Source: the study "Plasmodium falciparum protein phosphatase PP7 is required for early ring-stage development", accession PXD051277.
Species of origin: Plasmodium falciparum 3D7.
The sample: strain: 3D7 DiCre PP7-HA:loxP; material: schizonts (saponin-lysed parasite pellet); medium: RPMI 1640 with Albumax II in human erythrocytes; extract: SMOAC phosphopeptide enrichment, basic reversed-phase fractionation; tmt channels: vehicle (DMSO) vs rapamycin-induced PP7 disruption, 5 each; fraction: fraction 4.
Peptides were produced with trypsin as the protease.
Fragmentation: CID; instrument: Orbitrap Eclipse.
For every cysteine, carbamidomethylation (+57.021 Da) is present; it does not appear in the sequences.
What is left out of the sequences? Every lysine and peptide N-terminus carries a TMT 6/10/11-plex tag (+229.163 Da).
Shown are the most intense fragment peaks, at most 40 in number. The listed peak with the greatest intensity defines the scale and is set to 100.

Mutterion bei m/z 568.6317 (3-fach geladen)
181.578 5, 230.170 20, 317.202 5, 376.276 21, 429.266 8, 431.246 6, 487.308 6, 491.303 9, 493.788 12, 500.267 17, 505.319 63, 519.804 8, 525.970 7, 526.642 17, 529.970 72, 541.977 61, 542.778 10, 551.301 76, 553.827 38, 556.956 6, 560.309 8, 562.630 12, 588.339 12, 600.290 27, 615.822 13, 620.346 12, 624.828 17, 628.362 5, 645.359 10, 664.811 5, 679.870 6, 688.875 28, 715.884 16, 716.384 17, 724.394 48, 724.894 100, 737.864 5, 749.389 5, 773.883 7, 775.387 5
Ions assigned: y1 at 376.276; y2 at 505.319; y3 at 620.346; y4 at 749.389; y5 2+ at 553.827; b1 at 317.202; b2 at 431.246; b5 2+ at 542.778; b6 2+ at 600.290; b7 2+ at 664.811; y2-H2O at 487.308; y6-H3PO4 2+ at 588.339; y7-H3PO4 2+ at 645.359; b3-H3PO4 at 500.267; b4-H3PO4 2+ at 429.266; b5-H3PO4 2+ at 493.788; b6-H3PO4 2+ at 551.301; b7-H3PO4 2+ at 615.822; precursor-H2O 3+ at 562.630; tag ion at 230.170
Putative peptide: SNS(ph)KEDEK (0.99)
Monoisotopic mass: 1702.8747 Da
Precursor error: -0.9 ppm
Intensity explained: 46%
Cleavages seen: 7 of 7
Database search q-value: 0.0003
Taxon: Plasmodium falciparum
Stretches of unproven order: none